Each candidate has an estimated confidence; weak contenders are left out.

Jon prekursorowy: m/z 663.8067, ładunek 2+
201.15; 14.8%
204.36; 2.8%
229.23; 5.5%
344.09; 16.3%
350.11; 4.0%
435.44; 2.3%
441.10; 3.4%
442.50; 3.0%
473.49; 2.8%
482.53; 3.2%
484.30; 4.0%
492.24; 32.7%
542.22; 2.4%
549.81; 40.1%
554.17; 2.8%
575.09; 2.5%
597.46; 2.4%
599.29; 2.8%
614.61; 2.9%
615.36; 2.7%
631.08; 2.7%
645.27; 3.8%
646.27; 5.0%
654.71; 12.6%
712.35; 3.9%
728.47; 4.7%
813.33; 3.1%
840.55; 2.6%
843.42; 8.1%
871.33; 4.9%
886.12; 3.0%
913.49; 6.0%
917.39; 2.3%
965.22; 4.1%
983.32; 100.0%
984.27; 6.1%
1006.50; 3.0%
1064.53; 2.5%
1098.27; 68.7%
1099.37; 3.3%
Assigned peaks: 484.30 y4 | 599.29 y5 +D | 712.35 y6 +L | 983.32 y9 +PSS | 492.24 y9 2+ | 1098.27 y10 +D | 549.81 y10 2+ | 229.23 b2 +DI | 344.09 b3 +D | 441.10 b4 +P | 615.36 b6 +SS | 728.47 b7 +L | 843.42 b8 +D | 1006.50 b9 +Y | 201.15 a2 | 654.71 prec-H2O 2+ | 984.27 y9 M+1 | 1099.37 y10 M+1
Assignment: DIDPSSLDYSSK
Estimated confidence: high
Modified residues: none; Chemical formula: C56H87N13O24; Calculated mass: 1325.5987 Da; Precursor error: +0.1 ppm; Explained intensity: 82%; Cleavages seen: 7 of 11; Stretches of unproven order: D1-I2, S10-K12

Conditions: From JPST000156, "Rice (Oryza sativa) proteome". The sample was sourced from Oryza sativa. Sample conditions: material: undifferentiated cultured cells; extract: tryptic digest; fraction: SCX fraction 1. Proteolytic enzyme: trypsin. Instrument | LTQ Orbitrap. The fragment scans are low resolution (about ±0.5 m/z).